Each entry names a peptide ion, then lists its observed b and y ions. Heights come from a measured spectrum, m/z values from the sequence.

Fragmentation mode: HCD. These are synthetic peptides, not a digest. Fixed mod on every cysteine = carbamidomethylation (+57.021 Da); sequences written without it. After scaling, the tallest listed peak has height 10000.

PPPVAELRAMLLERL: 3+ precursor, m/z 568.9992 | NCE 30
132.102 = 296 (y1), 195.113 = 602 (b2), 288.203 = 213 (y2), 391.234 = 63 (b4), 417.246 = 71 (y3), 462.271 = 63 (b5), 501.300 = 190 (y8^2+), 530.330 = 110 (y4),
557.842 = 1687 (y9^2+), 588.334 = 86 (b11^2+), 591.314 = 335 (b6), 622.363 = 242 (y10^2+), 643.414 = 73 (y5), 657.882 = 1341 (y11^2+), 707.416 = 944 (y12^2+), 755.942 = 10000 (y13^2+),
804.469 = 4038 (y14^2+), 845.491 = 111 (y7)

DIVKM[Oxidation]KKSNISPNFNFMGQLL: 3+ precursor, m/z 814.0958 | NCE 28
132.102 = 2671 (y1), 229.118 = 2649 (b2), 245.186 = 9312 (y2), 328.187 = 1124 (b3), 373.245 = 662 (y3), 430.266 = 396 (y4), 561.307 = 528 (y5), 587.337 = 1487 (b10^2+),
603.317 = 351 (b5), 630.853 = 3494 (b11^2+), 679.379 = 478 (b12^2+), 736.401 = 1501 (b13^2+), 809.935 = 2448 (b14^2+), 866.956 = 8184 (b15^2+), 940.490 = 9131 (b16^2+), 1006.011 = 3196 (b17^2+),
1034.521 = 2751 (b18^2+), 1098.551 = 10000 (b19^2+), 1155.093 = 635 (b20^2+)

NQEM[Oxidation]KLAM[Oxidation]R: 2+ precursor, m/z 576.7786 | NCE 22
175.119 = 2090 (y1), 243.109 = 10000 (b2), 322.154 = 2001 (y2), 372.151 = 3772 (b3), 393.191 = 5693 (y3), 455.728 = 1821 (y7^2+), 506.276 = 3872 (y4), 519.187 = 2695 (b4),
519.757 = 4263 (y8^2+), 634.370 = 2365 (y5), 647.282 = 1392 (b5), 760.366 = 2383 (b6), 781.406 = 3628 (y6), 910.448 = 7744 (y7), 978.438 = 2029 (b8)

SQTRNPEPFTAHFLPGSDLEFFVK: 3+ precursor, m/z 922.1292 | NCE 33
147.113 = 2386 (y1), 216.098 = 663 (b2), 246.181 = 2175 (y2), 393.250 = 1065 (y3), 407.196 = 661 (b7^2+), 455.723 = 575 (b8^2+), 473.247 = 684 (b4), 540.318 = 2267 (y4),
569.793 = 403 (y10^2+), 579.781 = 1016 (b10^2+), 587.290 = 1166 (b5), 615.299 = 1146 (b11^2+), 669.361 = 731 (y5), 683.829 = 8730 (b12^2+), 684.342 = 5889 (b6), 757.363 = 7363 (b13^2+),
768.398 = 1019 (y13^2+), 782.445 = 1230 (y6), 813.385 = 5195 (b7), 813.905 = 4175 (b14^2+), 897.472 = 390 (y7), 976.501 = 505 (y17^2+), 991.971 = 3381 (b18^2+), 1041.525 = 1025 (y9),
1048.513 = 892 (b19^2+), 1057.506 = 925 (b9), 1113.035 = 3479 (b20^2+), 1138.578 = 10000 (y10), 1158.554 = 1285 (b10), 1186.569 = 1545 (b21^2+), 1229.591 = 7939 (b11), 1251.662 = 2698 (y11),
1366.650 = 521 (b12), 1398.730 = 1718 (y12), 1513.718 = 656 (b13), 1535.789 = 466 (y13), 1626.802 = 972 (b14)

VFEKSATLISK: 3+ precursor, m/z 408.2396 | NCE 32
147.113 = 3511 (y1), 174.118 = 113 (y3^2+), 230.660 = 210 (y4^2+), 234.145 = 10000 (y2), 247.144 = 1384 (b2), 296.160 = 143 (b5^2+), 347.229 = 4429 (y3), 376.187 = 172 (b3),
424.266 = 3459 (y8^2+), 460.313 = 2197 (y4), 488.787 = 1639 (y9^2+), 504.282 = 323 (b4), 561.361 = 1836 (y5), 562.322 = 6543 (y10^2+), 591.314 = 273 (b5), 632.398 = 1427 (y6),
662.351 = 302 (b6), 719.430 = 6772 (y7), 763.398 = 454 (b7), 847.525 = 2808 (y8), 976.567 = 430 (y9)

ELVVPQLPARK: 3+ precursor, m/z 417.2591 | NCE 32
147.113 = 473 (y1), 236.156 = 464 (y4^2+), 243.134 = 535 (b2), 303.214 = 85 (y2), 342.202 = 443 (b3), 356.727 = 253 (y6^2+), 374.251 = 269 (y3), 405.253 = 10000 (y7^2+),
441.271 = 287 (b4), 454.787 = 902 (y8^2+), 471.304 = 7095 (y4), 584.388 = 4546 (y5), 712.446 = 2360 (y6), 809.499 = 2052 (y7)

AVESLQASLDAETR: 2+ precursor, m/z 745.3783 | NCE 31
171.113 = 5098 (b2), 175.119 = 2812 (y1), 276.167 = 2905 (y2), 387.187 = 2067 (b4), 476.246 = 3638 (y4), 591.273 = 4629 (y5), 704.357 = 2676 (y6), 791.389 = 8872 (y7),
862.427 = 10000 (y8), 990.485 = 9458 (y9), 1103.569 = 3542 (y10), 1190.601 = 5020 (y11), 1319.644 = 2386 (y12)

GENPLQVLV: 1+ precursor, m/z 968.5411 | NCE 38
187.071 = 4158 (b2), 231.170 = 724 (y2), 301.114 = 10000 (b3), 398.167 = 4102 (b4), 511.251 = 1588 (b5), 639.310 = 1168 (b6), 738.378 = 600 (b7)

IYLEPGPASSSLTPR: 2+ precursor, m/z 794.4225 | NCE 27
272.172 = 419 (y2), 277.155 = 3594 (b2), 373.219 = 279 (y3), 390.239 = 2090 (b3), 458.248 = 486 (y9^2+), 486.303 = 51 (y4), 486.759 = 238 (y10^2+), 519.281 = 1696 (b4),
535.285 = 6665 (y11^2+), 573.336 = 159 (y5), 599.807 = 517 (y12^2+), 616.334 = 56 (b5), 656.349 = 179 (y13^2+), 660.367 = 307 (y6), 673.356 = 102 (b6), 737.880 = 114 (y14^2+),
747.400 = 434 (y7), 818.437 = 52 (y8), 841.445 = 57 (b8), 915.489 = 665 (y9), 928.477 = 40 (b9), 972.511 = 574 (y10), 1069.564 = 10000 (y11), 1198.606 = 949 (y12),
1311.690 = 676 (y13), 1316.673 = 54 (b13)

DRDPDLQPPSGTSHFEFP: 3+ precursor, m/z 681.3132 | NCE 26
116.071 = 6606 (y1), 263.139 = 1840 (y2), 356.667 = 614 (b6^2+), 420.696 = 735 (b7^2+), 469.222 = 753 (b8^2+), 599.242 = 1733 (b5), 601.777 = 5679 (y11^2+), 712.326 = 1907 (b6),
840.385 = 10000 (b7), 890.400 = 1439 (b16^2+), 963.935 = 3088 (b17^2+), 963.953 = 3088 (y17^2+), 1105.495 = 731 (y10), 1202.548 = 1666 (y11)

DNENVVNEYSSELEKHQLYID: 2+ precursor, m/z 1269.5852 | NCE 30
230.077 = 2820 (b2), 247.129 = 493 (y2), 359.120 = 3381 (b3), 410.192 = 376 (y3), 473.163 = 6694 (b4), 523.276 = 328 (y4), 572.231 = 10000 (b5), 651.335 = 464 (y5),
671.299 = 1732 (b6), 785.342 = 532 (b7), 788.394 = 2423 (y6), 914.385 = 1666 (b8), 916.489 = 1576 (y7), 934.439 = 286 (y15^2+), 983.973 = 467 (y16^2+), 1008.451 = 1528 (b17^2+),
1033.507 = 365 (y17^2+), 1045.531 = 819 (y8), 1064.993 = 1307 (b18^2+), 1077.448 = 392 (b9), 1146.524 = 1038 (b19^2+), 1158.615 = 660 (y9), 1203.066 = 478 (b20^2+), 1212.072 = 271 (y20^2+),
1287.658 = 277 (y10), 1374.690 = 871 (y11), 1461.722 = 1615 (y12), 1624.785 = 991 (y13), 1753.828 = 419 (y14), 1966.939 = 327 (y16)

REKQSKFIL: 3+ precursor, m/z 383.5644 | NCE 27
132.102 = 7129 (y1), 207.627 = 118 (b3^2+), 245.186 = 494 (y2), 271.656 = 904 (b4^2+), 286.151 = 1893 (b2), 315.172 = 214 (b5^2+), 368.224 = 2435 (y6^2+), 379.219 = 3582 (b6^2+),
392.254 = 100 (y3), 414.246 = 3582 (b3), 432.271 = 93 (y7^2+), 452.754 = 10000 (b7^2+), 509.296 = 8296 (b8^2+), 520.349 = 171 (y4), 542.305 = 487 (b4), 607.381 = 703 (y5),
629.337 = 431 (b5), 735.440 = 75 (y6), 757.432 = 1426 (b6), 904.500 = 583 (b7)